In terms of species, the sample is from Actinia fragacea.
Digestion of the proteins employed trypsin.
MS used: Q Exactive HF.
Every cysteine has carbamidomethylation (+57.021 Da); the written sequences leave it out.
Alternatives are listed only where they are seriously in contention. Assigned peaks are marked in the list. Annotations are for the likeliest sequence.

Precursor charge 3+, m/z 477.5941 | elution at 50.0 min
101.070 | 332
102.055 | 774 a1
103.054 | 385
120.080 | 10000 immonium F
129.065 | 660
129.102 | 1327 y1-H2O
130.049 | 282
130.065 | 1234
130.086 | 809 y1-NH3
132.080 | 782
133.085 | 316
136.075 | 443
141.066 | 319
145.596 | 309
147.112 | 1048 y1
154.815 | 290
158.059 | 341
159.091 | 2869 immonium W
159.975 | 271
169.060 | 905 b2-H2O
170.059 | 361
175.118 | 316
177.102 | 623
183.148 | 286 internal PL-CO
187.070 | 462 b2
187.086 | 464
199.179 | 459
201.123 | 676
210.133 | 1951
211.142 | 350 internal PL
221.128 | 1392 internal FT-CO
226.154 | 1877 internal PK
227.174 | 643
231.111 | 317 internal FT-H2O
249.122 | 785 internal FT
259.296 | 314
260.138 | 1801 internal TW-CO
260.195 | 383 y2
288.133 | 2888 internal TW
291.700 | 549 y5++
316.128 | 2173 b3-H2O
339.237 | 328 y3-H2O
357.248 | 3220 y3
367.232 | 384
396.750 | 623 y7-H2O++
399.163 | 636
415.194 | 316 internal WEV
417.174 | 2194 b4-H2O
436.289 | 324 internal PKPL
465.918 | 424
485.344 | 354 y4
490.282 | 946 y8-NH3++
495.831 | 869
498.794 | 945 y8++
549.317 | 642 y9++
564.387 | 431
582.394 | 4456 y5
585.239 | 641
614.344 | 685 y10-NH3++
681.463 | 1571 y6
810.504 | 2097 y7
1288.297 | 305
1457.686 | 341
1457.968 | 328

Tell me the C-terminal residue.
Lysine, i.e. K.

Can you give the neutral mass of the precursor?
Take the m/z, subtract 1.00728, multiply what remains by 3, and you get 1429.760 Da.

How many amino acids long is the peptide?
Peptide length = 12 residues.

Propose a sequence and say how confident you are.
EGFTWEVPKPLK, near certain, 99%

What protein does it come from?
S-adenosylmethionine synthase (LOC116303936, A0A6P8IT70, Actinia tenebrosa), residues 375 to 386.

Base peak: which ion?
The annotation at m/z 120.080 is immonium F, which stands for the immonium ion of phenylalanine.

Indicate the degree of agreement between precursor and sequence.
Calculated m/z 477.5941 implies an error of -0.1 ppm.

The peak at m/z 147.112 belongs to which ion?
You are looking at y1 at m/z 147.112, which corresponds to the last residue (K), charge 1+.